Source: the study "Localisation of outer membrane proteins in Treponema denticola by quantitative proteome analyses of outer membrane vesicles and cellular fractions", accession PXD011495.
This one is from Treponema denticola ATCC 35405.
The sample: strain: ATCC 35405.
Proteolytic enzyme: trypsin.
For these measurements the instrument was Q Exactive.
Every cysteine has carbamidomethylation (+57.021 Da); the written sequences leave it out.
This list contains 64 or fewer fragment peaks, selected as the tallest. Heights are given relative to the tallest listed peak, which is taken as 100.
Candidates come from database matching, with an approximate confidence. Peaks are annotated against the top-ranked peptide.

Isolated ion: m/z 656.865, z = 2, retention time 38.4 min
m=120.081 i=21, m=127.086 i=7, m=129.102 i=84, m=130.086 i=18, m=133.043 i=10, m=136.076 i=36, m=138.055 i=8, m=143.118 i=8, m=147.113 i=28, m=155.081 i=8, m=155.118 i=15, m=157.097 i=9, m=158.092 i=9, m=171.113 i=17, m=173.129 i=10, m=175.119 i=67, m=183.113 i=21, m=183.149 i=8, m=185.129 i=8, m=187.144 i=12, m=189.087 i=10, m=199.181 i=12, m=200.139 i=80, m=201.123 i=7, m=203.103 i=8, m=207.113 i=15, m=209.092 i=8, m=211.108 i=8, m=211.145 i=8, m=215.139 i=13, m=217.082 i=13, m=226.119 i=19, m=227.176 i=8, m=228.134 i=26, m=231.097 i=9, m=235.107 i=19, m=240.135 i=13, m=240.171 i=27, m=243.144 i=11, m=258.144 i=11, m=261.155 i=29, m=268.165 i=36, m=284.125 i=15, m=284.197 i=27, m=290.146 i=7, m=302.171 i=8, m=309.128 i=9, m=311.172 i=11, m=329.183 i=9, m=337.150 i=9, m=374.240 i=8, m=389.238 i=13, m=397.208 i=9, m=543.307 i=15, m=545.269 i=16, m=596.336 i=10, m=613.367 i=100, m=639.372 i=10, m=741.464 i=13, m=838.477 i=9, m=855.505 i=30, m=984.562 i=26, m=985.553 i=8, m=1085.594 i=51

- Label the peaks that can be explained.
  y1 at 175.119, y2 at 290.146, y5 at 613.367, y6 at 741.464, y7 at 855.505, y9 at 1085.594, y9(2+) at 543.307, b2 at 228.134, b3 at 329.183, y1-NH3 at 158.092, y5-NH3 at 596.336, y7-NH3 at 838.477, b2-NH3 at 211.108, b3-H2O at 311.172, a2 at 200.139

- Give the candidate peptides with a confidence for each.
  NLTENKPLLDR
Confidence: confident